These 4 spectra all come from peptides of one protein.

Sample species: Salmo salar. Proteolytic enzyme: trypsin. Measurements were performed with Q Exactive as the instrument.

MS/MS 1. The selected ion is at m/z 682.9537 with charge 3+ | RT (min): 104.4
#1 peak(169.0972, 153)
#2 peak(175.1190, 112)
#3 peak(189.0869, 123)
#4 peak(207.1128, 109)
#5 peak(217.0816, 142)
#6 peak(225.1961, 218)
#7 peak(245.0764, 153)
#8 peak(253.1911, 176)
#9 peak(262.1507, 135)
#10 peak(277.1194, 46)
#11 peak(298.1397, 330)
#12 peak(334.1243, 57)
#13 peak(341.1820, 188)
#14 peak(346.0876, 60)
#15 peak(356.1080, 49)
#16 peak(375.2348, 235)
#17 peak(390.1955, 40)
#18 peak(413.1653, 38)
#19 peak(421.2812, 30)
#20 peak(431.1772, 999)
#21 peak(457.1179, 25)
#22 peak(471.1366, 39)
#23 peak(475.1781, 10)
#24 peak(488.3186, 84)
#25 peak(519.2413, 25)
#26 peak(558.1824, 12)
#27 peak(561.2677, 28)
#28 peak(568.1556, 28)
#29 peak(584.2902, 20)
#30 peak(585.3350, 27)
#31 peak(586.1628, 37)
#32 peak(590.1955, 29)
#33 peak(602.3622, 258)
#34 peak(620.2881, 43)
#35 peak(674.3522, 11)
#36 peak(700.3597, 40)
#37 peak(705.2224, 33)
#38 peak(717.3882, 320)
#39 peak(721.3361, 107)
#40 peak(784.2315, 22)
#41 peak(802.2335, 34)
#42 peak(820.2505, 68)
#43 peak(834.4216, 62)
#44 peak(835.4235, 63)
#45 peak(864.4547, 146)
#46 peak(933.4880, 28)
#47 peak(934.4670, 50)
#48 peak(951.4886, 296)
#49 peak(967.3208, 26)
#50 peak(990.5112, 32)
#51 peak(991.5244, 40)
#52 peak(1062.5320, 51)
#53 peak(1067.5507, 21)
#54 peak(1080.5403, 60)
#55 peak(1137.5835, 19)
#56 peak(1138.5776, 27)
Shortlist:
1) SEEEDDDFESFDNIISR [firm]
Marked peaks: [(175.1190, "y1"), (262.1507, "y2"), (375.2348, "y3"), (488.3186, "y4"), (602.3622, "y5"), (717.3882, "y6"), (864.4547, "y7"), (951.4886, "y8"), (1080.5403, "y9"), (217.0816, "b2"), (590.1955, "b5"), (705.2224, "b6"), (820.2505, "b7"), (967.3208, "b8"), (585.3350, "y5-NH3"), (700.3597, "y6-NH3"), (934.4670, "y8-NH3"), (802.2335, "b7-H2O"), (189.0869, "a2"), (245.0764, "ED internal"), (277.1194, "FE internal"), (346.0876, "DDD internal")]

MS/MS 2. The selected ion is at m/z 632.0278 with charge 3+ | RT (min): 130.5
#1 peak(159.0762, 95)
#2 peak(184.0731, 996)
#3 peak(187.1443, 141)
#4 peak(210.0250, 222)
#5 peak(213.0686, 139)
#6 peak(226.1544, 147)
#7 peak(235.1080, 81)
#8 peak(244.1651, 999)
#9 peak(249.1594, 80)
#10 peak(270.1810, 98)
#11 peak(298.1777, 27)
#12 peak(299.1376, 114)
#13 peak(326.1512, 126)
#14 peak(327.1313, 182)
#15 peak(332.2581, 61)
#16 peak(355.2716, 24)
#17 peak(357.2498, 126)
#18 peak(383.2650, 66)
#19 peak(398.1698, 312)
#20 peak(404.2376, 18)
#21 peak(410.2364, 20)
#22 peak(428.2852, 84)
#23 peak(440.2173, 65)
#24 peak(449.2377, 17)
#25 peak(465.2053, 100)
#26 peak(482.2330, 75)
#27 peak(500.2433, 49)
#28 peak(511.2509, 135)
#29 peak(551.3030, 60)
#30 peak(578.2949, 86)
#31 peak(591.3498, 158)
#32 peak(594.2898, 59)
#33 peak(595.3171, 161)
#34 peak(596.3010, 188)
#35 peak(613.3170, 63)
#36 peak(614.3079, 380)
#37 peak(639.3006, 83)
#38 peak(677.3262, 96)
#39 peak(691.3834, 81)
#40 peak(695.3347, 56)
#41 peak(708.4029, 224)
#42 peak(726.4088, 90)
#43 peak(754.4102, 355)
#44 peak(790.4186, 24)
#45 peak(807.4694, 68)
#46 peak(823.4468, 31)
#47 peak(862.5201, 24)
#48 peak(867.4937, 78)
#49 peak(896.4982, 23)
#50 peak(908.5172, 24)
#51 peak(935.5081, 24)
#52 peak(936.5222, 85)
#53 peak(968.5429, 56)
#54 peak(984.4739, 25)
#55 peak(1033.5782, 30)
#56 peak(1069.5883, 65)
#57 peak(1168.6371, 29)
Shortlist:
1) GTGQGVLLVTTLYYAIPK [firm]
Marked peaks: [(244.1651, "y2"), (357.2498, "y3"), (428.2852, "y4"), (591.3498, "y5"), (754.4102, "y6"), (867.4937, "y7"), (968.5429, "y8"), (1069.5883, "y9"), (159.0762, "b2"), (500.2433, "b6"), (726.4088, "b8"), (226.1544, "y2-H2O"), (327.1313, "b4-NH3"), (482.2330, "b6-H2O"), (595.3171, "b7-H2O"), (596.3010, "b7-NH3"), (708.4029, "b8-H2O"), (807.4694, "b9-H2O"), (908.5172, "b10-H2O"), (235.1080, "YA internal"), (270.1810, "GVL internal"), (383.2650, "GVLL internal"), (398.1698, "YYA internal"), (440.2173, "LYY internal"), (511.2509, "LYYA internal")]

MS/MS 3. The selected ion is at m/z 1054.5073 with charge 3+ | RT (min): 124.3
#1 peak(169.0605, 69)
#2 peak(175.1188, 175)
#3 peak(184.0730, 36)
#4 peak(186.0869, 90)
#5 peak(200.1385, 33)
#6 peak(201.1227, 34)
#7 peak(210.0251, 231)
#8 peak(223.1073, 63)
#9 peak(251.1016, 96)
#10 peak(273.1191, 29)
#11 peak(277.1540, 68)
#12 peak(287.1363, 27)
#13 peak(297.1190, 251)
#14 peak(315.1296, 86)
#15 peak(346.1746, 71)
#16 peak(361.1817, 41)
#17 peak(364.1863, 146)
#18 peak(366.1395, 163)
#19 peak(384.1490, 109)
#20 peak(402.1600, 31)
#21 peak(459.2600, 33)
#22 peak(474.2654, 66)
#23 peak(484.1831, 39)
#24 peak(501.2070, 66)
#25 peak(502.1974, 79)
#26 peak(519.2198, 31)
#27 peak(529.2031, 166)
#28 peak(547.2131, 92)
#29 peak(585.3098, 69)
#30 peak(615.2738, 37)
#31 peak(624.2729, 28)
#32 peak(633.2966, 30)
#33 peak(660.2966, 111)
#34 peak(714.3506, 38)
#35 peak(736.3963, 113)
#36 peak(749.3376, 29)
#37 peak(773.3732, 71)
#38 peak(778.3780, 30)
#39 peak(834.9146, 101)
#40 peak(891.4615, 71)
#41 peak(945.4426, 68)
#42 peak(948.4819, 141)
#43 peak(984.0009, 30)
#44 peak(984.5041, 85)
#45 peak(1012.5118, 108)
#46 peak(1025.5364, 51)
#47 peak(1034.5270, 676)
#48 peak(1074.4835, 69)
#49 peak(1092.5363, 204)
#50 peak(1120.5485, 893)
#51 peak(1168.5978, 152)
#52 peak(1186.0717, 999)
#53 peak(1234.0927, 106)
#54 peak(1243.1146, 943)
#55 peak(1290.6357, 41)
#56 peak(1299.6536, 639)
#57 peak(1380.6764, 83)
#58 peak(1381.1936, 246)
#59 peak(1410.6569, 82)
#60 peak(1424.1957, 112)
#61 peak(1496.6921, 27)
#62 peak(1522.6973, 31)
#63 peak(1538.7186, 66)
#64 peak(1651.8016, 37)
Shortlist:
1) EGQSYLLMGDTANLIQSGDRFEYVLGER [firm]
Marked peaks: [(175.1188, "y1"), (361.1817, "y3"), (474.2654, "y4"), (736.3963, "y6"), (1012.5118, "y8"), (1168.5978, "y9"), (714.3506, "y12(2+)"), (778.3780, "y13(2+)"), (834.9146, "y14(2+)"), (891.4615, "y15(2+)"), (948.4819, "y16(2+)"), (984.0009, "y17(2+)"), (1034.5270, "y18(2+)"), (1120.5485, "y20(2+)"), (1186.0717, "y21(2+)"), (1380.6764, "y24(2+)"), (1424.1957, "y25(2+)"), (315.1296, "b3"), (402.1600, "b4"), (1410.6569, "y12-NH3"), (1538.7186, "y13-NH3"), (1651.8016, "y14-NH3"), (1234.0927, "y22-NH3(2+)"), (1290.6357, "y23-NH3(2+)"), (169.0605, "b2-H2O"), (297.1190, "b3-H2O"), (384.1490, "b4-H2O"), (547.2131, "b5-H2O"), (660.2966, "b6-H2O"), (773.3732, "b7-H2O"), (287.1363, "a3"), (186.0869, "GQ internal"), (223.1073, "SY-CO internal"), (251.1016, "SY internal"), (273.1191, "GQS internal"), (277.1540, "YL internal"), (346.1746, "SYL-H2O internal"), (364.1863, "SYL internal")]

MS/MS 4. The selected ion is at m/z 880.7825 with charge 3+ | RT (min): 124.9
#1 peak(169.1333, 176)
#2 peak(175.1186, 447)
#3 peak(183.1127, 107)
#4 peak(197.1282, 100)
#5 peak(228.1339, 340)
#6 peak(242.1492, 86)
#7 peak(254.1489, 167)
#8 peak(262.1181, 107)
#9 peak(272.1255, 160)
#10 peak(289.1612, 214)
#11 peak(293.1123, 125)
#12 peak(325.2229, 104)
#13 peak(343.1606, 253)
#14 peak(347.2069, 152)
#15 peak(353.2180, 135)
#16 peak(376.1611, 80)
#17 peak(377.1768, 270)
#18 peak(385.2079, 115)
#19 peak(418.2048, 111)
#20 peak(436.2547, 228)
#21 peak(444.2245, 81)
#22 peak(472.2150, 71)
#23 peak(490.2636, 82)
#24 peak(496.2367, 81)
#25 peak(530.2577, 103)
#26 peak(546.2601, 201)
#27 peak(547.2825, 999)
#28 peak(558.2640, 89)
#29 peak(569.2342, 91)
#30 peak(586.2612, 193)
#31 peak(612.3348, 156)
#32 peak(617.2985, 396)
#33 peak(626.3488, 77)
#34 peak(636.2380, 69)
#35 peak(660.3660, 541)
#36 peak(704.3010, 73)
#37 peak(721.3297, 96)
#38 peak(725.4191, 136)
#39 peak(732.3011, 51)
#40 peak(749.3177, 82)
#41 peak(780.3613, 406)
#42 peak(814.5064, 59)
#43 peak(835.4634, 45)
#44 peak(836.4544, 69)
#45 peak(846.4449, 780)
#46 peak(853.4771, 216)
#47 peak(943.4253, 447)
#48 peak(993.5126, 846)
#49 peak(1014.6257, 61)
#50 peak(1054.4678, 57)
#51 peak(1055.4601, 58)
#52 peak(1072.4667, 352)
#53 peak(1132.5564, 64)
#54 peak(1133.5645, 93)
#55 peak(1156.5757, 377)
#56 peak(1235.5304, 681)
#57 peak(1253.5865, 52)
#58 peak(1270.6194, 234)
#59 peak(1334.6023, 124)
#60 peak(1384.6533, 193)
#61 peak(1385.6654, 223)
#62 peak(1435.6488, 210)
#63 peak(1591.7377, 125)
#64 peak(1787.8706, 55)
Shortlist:
1) VQDVGLLQPVGVTVYEYYAQENR [firm]
Marked peaks: [(175.1186, "y1"), (289.1612, "y2"), (418.2048, "y3"), (546.2601, "y4"), (617.2985, "y5"), (780.3613, "y6"), (943.4253, "y7"), (472.2150, "y7(2+)"), (1072.4667, "y8"), (1235.5304, "y9"), (1334.6023, "y10"), (1435.6488, "y11"), (1591.7377, "y13"), (1787.8706, "y15"), (228.1339, "b2"), (343.1606, "b3"), (612.3348, "b6"), (725.4191, "b7"), (853.4771, "b8"), (835.4634, "b8-H2O"), (836.4544, "b8-NH3"), (254.1489, "PVG internal"), (272.1255, "DVG internal"), (353.2180, "PVGV internal"), (385.2079, "DVGL internal")]
Probable co-eluting peptide: IGGFNNYFWIGLSDR [z=2] - y3 377.1768, y4 490.2636, y5 547.2825, y6 660.3660, y7 846.4449, y8 993.5126, y9 1156.5757, y10 1270.6194, y11 1384.6533

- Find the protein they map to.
  Complement C3 isoform X1 (LOC106564830, A0A1S3L7F1).